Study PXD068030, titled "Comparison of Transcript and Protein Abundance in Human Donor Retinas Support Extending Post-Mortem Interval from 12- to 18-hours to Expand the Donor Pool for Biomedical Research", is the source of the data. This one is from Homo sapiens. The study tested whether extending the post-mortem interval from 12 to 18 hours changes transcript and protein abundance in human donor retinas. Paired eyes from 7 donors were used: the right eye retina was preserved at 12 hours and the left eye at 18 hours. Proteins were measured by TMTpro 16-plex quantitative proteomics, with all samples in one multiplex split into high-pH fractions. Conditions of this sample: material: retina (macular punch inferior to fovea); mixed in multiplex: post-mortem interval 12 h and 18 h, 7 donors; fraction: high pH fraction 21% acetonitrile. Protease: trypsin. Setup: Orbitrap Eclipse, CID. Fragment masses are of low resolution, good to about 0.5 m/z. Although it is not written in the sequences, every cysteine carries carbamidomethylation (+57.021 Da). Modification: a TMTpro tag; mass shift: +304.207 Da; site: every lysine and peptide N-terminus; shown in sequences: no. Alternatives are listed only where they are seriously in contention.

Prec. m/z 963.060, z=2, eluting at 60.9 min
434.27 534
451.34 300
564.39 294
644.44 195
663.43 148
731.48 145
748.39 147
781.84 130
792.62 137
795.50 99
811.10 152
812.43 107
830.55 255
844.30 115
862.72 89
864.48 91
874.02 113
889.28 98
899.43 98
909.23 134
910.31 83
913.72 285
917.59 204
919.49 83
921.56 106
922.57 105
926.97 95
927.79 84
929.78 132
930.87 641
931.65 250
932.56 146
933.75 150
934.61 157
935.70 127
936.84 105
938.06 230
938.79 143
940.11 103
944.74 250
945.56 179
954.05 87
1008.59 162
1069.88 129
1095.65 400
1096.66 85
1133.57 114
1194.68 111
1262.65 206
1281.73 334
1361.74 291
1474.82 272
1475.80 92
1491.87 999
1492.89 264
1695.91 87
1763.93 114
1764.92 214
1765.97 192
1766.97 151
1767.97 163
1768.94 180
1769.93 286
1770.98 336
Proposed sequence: EPISVSSEQ[Deamidated]VLK (99%)
Mods: deamidation on Q9
Formula: C73[13C]14H147N15[15N]4O28
Cleavages seen: 10 of 11
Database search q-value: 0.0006
Precursor neutral mass: 1924.105 Da
Residues whose order the peaks leave open: P2-I3
Annotation: y1 451.34; y2 564.39; y3 663.43; y4 792.62; y5 921.56; y6 1008.59; y7 1095.65; y8 1194.68; y9 1281.73; y11 1491.87; b1 434.27; b3 644.44; b4 731.48; b5 830.55; b6 917.59; b8 1133.57; b9 1262.65; b10 1361.74; b11 1474.82; b5-H2O 812.43; precursor-H2O²⁺ 954.05; y7 iso1 1096.66; b11 iso1 1475.80; y11 iso1 1492.89